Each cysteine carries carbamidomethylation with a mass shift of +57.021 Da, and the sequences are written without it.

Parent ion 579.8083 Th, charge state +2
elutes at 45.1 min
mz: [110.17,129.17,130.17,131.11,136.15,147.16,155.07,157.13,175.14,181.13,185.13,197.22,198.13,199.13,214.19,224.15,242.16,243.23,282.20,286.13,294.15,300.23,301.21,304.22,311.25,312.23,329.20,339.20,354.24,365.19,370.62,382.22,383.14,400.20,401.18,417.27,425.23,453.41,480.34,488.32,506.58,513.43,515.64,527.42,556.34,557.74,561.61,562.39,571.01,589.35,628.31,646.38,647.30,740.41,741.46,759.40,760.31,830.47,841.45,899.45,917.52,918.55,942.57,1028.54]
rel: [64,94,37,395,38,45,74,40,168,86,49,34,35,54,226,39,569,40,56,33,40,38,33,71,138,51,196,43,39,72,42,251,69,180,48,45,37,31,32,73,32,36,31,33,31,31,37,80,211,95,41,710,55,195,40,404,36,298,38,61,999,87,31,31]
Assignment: [Delta:H(2)C(2)]-SQSALGTAIER
Est. probability: 0.80
Neutral mass: 1157.602 Da
Peak assignments: 175.14 [y1], 304.22 [y2], 417.27 [y3], 488.32 [y4], 589.35 [y5], 646.38 [y6], 759.40 [y7], 830.47 [y8], 917.52 [y9], 242.16 [b2], 329.20 [b3], 400.20 [b4], 513.43 [b5], 157.13 [y1-H2O], 628.31 [y6-H2O], 899.45 [y9-H2O], 1028.54 [y10-NH3], 224.15 [b2-H2O], 311.25 [b3-H2O], 382.22 [b4-H2O], 214.19 [a2], 571.01 [p-H2O++], 401.18 [b4 M+1], 647.30 [y6 M+1], 760.31 [y7 M+1], 918.55 [y9 M+1]

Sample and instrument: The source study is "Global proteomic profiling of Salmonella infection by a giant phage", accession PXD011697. The biological source of the sample is Salmonella phage SPN3US. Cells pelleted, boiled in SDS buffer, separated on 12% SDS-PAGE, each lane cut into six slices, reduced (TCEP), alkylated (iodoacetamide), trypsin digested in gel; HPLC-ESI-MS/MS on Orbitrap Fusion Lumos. The sample: material: cells; medium: M9CA medium with glucose. Proteolysis: trypsin. Data acquired on Orbitrap Fusion Lumos. Low-resolution MS/MS; allow 0.5 m/z on fragment masses.